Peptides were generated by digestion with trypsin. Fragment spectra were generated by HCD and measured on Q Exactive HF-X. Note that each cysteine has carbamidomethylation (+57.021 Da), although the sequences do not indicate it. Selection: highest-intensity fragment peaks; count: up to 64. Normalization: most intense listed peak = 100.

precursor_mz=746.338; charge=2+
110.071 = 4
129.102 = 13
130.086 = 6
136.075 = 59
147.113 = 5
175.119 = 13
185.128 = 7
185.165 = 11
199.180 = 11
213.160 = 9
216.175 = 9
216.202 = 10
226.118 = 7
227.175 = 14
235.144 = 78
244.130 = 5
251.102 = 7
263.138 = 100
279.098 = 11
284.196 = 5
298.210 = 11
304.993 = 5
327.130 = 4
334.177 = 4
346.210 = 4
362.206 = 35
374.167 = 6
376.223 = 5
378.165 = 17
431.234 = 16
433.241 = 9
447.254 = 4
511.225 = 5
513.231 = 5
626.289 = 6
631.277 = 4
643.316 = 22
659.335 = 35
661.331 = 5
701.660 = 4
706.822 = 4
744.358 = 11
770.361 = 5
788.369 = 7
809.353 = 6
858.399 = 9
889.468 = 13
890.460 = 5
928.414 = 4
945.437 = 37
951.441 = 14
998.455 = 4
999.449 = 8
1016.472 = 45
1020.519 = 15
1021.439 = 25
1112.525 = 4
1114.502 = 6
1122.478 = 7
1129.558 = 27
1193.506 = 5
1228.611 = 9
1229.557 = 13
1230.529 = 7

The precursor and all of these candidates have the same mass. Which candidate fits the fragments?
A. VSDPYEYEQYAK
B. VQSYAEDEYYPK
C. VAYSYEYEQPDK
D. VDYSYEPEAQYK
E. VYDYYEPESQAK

E, VYDYYEPESQAK.

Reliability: 99%
Labelled peaks:
263.14	b2
235.14	a2
136.08	immonium Y
659.34	y6
378.17	b3
951.44	y8
129.10	y1-H2O
279.10	YD internal
433.24	y4
251.10	YD-CO internal
788.37	y7
130.09	y1-NH3
1114.50	y9
770.36	y7-H2O
513.23	PESQA internal
147.11	y1
346.21	y3